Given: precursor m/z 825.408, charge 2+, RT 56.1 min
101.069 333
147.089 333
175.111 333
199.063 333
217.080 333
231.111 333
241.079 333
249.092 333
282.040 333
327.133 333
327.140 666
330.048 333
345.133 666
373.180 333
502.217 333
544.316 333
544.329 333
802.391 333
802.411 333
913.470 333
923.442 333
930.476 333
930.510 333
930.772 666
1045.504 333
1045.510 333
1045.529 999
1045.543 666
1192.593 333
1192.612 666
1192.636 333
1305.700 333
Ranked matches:
  DTQLFDKEEQLQR (99%)
PTMs: none
Explained intensity: 31%
Bonds covered: 7 of 12
Source protein: Sigma 54 modulation/S30EA ribosomal protein C-terminal domain-containing protein (CHLRE_05g237450v5, A0A2K3DSW0)
Location: 202-214
Organism: Chlamydomonas reinhardtii
Termini: one end was not made by the enzyme
Order not fixed by the main ion series: D1-T2, Q10-R13
Identified fragments:
217.080	b2
327.133	b3-H2O
502.217	internal-DKEE
544.316	y4
802.411	y6
913.470	y7-NH3
930.510	y7
1045.529	y8
1192.593	y9
1305.700	y10

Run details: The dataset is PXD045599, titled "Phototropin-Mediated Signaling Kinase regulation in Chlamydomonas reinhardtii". The sample material stems from Chlamydomonas reinhardtii. The peptides result from digestion with trypsin. The mass spectrometer used for acquisition was TripleTOF 5600.